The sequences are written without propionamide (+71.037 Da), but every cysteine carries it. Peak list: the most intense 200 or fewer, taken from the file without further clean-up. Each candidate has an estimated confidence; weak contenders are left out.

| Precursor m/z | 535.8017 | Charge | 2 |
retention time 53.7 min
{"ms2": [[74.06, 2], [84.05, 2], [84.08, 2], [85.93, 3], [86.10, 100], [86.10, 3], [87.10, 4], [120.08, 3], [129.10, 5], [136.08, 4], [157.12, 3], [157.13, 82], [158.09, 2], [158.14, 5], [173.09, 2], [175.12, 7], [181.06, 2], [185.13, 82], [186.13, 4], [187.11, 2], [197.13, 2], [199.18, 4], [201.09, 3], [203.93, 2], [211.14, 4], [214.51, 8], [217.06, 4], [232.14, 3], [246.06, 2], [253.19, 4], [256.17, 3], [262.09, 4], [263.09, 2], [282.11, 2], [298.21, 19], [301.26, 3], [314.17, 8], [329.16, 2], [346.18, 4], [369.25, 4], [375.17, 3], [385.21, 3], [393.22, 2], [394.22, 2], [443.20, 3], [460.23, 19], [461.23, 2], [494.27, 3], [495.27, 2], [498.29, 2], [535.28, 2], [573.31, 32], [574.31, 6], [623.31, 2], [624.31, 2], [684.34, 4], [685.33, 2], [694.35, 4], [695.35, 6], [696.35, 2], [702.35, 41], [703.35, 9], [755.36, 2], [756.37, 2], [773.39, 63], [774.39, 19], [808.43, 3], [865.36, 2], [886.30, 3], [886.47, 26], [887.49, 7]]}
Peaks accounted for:
ion	m/z
y1 +R	175.12
y2 +G	232.14
y3 +N	346.18
y4 +N	460.23
y5 +I	573.31
y6 +E	702.35
y7 +A	773.39
y8 +L	886.47
b2 +AL	185.13
b3 +L	298.21
b4 +A	369.25
b5 +E	498.29
y1-NH3	158.09
y3-NH3	329.16
y4-NH3	443.20
y6-H2O	684.34
y6-NH3	685.33
y7-NH3	756.37
a2	157.13
internal AE-CO	173.09
internal AE	201.09
internal LAE	314.17
Imm-E-H2O	84.05
Imm-L/I	86.10
Imm-L/I M+1	87.10
a2 M+1	158.14
b2 M+1	186.13
y4 M+1	461.23
y5 M+1	574.31
y6 M+1	703.35
y7 M+1	774.39
Interpretation: ALLAEINNGR
Chance of being right: 0.99
Modified residues: none | Calculated mass: 1069.5880 Da | Matched intensity: 82% | Backbone bonds with an ion: 8 of 9 | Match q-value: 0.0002 | Protein match: Chlorophyll a-b binding protein, chloroplastic (PANT1444_LOCUS2378, A0A7S0E0K2) | Neutral mass: 1069.589 Da | Stretches of unproven order: A1-L2

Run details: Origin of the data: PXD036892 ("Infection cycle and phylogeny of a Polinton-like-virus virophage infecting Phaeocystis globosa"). The study isolates and characterises a virophage (PgVV-14T) that co-infects the alga Phaeocystis globosa together with the giant virus PgV-14T. Proteomics was done on purified viral particles, a virophage-only lysate, and infected versus control cells at early, middle and late infection (4, 6 and 8 h). The sample: method: Q Exactive HF. Proteins were cut into peptides with trypsin. Spectra were acquired by HCD fragmentation.